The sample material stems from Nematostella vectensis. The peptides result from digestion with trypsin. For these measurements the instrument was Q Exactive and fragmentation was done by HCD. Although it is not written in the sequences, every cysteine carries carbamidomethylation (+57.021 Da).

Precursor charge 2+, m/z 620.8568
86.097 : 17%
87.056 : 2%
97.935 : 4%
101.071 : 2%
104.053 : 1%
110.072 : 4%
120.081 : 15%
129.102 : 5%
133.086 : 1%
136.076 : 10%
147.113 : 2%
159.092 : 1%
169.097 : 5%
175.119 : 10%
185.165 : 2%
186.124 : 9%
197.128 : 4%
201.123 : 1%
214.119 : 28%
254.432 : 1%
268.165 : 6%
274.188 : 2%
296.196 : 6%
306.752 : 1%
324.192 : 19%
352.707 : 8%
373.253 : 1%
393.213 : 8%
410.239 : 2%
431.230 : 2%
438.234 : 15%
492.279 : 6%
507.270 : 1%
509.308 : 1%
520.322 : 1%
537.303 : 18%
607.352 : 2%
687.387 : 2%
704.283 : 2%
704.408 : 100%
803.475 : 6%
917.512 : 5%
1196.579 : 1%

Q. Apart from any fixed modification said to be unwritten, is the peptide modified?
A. Yes, it has cyclisation to pyroglutamate on the N-terminus.

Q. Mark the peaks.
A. 175.12: y1 +R; 274.19: y2 +V; 373.25: y3 +V; 520.32: y4 +F; 607.35: y5 +S; 704.41: y6 +P; 352.71: y6^2; 803.48: y7 +V; 917.51: y8 +N; 324.19: b3 +(pyro)-QLV; 438.23: b4 +N; 537.30: b5 +V; 687.39: y6-NH3; 197.13: a2; 296.20: a3; 410.24: a4; 509.31: a5; 186.12: int. VN-CO; 214.12: int. VN; 431.23: int. VPSF; 86.10: Imm-L/I; 87.06: Imm-N; 101.07: Imm-Q; 120.08: Imm-F

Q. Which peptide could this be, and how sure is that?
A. (pyro)-QLVNVPSFVVR
Confidence in the match: almost certain

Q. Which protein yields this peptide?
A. Small ribosomal subunit protein uS4 (NEMVEDRAFT_v1g237468, A7SS49), residues 137 to 147 (not unique: other genes encoding it, 1).

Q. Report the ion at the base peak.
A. The signal at m/z 704.408 corresponds to y6, namely the last 6 residues (PSFVVR), charge 1+.

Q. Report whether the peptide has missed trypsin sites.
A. No.

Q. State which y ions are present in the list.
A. y1, y2, y3, y4, y5, y6, y7 and y8.